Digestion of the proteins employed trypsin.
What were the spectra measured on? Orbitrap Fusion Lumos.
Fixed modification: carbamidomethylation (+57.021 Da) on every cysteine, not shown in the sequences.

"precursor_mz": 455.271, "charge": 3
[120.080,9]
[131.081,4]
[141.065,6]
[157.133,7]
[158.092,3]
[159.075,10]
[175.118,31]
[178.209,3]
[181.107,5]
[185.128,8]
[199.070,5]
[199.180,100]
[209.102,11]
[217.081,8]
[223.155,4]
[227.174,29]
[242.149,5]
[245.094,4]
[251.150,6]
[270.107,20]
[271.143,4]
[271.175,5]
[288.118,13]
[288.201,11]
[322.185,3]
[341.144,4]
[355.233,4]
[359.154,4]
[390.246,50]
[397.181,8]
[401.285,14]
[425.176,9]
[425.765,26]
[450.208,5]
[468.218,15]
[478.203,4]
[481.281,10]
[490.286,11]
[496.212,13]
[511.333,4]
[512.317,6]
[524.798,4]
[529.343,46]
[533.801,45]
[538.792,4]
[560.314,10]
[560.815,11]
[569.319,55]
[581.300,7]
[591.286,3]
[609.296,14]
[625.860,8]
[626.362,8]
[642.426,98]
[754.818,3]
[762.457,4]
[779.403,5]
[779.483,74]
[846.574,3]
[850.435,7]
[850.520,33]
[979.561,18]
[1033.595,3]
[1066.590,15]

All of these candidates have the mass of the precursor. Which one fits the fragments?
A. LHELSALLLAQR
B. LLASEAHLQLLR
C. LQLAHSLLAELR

LLASEAHLQLLR (B). A count of matched b and y ions gives 3 for A, 16 for B and 5 for C.

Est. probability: 0.99
Fragment assignments:
| m/z | ion |
|---|---|
| 131.081 | int(AS-CO) |
| 141.065 | int(AS-H2O) |
| 157.133 | int(LA-CO) |
| 158.092 | y1-NH3 |
| 159.075 | int(AS) |
| 175.118 | y1 |
| 181.107 | int(AH-CO) |
| 185.128 | int(LA) |
| 199.070 | int(SE-H2O) |
| 199.180 | a2 |
| 209.102 | int(AH) |
| 217.081 | int(SE) |
| 223.155 | int(HL-CO) |
| 227.174 | b2 |
| 242.149 | int(LQ) |
| 251.150 | int(HL) |
| 270.107 | int(ASE-H2O) |
| 271.175 | y2-NH3 |
| 288.118 | int(ASE) |
| 288.201 | y2 |
| 322.185 | int(AHL) |
| 355.233 | int(LQL) |
| 359.154 | int(ASEA) |
| 390.246 | y6²⁺ |
| 401.285 | y3 |
| 425.176 | int(SEAH) |
| 425.765 | y7²⁺ |
| 481.281 | y8-H2O²⁺ |
| 490.286 | y8²⁺ |
| 511.333 | y4-H2O |
| 512.317 | y4-NH3 |
| 524.798 | y9-H2O²⁺ |
| 529.343 | y4 |
| 533.801 | y9²⁺ |
| 560.314 | y10-H2O²⁺ |
| 560.815 | y10-H2O²⁺ isotope |
| 569.319 | y10²⁺ |
| 625.860 | y11²⁺ |
| 626.362 | y11²⁺ isotope |
| 642.426 | y5 |
| 762.457 | y6-NH3 |
| 779.483 | y6 |
| 850.520 | y7 |
| 979.561 | y8 |
| 1066.590 | y9 |